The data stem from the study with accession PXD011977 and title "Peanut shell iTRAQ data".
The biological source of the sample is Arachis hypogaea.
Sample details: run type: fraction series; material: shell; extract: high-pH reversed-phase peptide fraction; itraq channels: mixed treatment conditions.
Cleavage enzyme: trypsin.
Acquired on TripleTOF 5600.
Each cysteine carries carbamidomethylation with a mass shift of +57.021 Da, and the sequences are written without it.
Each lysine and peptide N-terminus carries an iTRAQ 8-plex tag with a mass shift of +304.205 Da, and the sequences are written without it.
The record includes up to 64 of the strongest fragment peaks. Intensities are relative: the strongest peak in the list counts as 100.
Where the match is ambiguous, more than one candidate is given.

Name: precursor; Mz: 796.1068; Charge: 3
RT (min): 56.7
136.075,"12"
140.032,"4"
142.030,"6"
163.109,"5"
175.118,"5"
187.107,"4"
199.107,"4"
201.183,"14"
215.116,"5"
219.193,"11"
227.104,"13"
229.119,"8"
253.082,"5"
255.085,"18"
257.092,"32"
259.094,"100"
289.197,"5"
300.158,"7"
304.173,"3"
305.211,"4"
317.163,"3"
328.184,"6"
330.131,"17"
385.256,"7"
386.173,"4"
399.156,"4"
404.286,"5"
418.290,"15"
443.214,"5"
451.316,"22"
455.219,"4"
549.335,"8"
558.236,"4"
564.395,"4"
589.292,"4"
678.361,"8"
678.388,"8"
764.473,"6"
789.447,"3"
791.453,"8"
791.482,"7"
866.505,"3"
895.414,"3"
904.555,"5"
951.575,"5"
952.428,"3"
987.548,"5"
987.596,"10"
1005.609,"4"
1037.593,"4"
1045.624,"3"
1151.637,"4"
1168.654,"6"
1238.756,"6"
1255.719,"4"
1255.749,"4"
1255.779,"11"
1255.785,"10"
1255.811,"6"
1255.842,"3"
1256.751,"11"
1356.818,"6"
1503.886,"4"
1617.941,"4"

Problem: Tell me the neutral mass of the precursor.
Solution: The m/z less the proton mass (1.00728), all multiplied by 3, is 2385.299 Da.

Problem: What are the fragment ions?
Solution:
y1 +K: 451.316
y2 +I: 564.395
y4 +EA: 764.473
b1 +L: 418.290
b2 +M: 549.335
b3 +E: 678.388
b4 +L: 791.453
b5 +L: 904.555
b6 +T: 1005.609
b7 +Y: 1168.654
y11-H2O(2+): 789.447
b6-H2O: 987.596
internal-EEAI: 443.214
Y immonium: 136.075
intact tag: 305.211

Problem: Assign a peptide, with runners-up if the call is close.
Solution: LMELLTYPEVEEAIK, 99%

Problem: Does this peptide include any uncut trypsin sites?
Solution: No, none.